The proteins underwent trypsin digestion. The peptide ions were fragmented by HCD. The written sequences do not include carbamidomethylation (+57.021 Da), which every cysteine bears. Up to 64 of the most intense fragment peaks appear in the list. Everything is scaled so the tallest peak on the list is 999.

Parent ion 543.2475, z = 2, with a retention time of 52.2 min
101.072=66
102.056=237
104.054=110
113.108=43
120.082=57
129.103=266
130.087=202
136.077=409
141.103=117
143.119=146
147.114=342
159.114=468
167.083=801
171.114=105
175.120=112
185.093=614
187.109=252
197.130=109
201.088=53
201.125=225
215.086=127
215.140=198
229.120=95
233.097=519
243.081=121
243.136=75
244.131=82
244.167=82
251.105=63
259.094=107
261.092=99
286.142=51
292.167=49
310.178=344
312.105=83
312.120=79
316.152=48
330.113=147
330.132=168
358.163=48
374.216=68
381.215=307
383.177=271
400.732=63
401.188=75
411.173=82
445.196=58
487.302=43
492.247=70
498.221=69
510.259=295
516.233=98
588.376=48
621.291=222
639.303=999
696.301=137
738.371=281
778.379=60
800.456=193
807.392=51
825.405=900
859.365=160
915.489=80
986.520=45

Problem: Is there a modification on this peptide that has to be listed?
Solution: Yes, record deamidation on Q5.

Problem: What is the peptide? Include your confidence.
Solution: EMSVQ(+0.98)EAYK
Estimated probability: 99%

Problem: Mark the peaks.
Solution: 147.114 = y1; 310.178 = y2; 381.215 = y3; 510.259 = y4; 639.303 = y5; 738.371 = y6; 825.405 = y7; 261.092 = b2; 129.103 = y1-H2O; 130.087 = y1-NH3; 292.167 = y2-H2O; 492.247 = y4-H2O; 621.291 = y5-H2O; 807.392 = y7-H2O; 243.081 = b2-H2O; 330.113 = b3-H2O; 102.056 = a1; 233.097 = a2; 159.114 = int. SV-CO; 187.109 = int. SV; 201.088 = int. EA; 201.125 = int. VQ(+0.98)-CO; 229.120 = int. VQ(+0.98); 259.094 = int. Q(+0.98)E; 312.120 = int. Q(+0.98)EA-H2O; 316.152 = int. SVQ(+0.98); 330.132 = int. Q(+0.98)EA; 358.163 = int. VQ(+0.98)E; 445.196 = int. SVQ(+0.98)E; 104.054 = immonium M; 136.077 = immonium Y

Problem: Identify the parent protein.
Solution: Desmoplakin (DSP, P15924), residues 2476 to 2484.

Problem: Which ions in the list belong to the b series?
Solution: b2.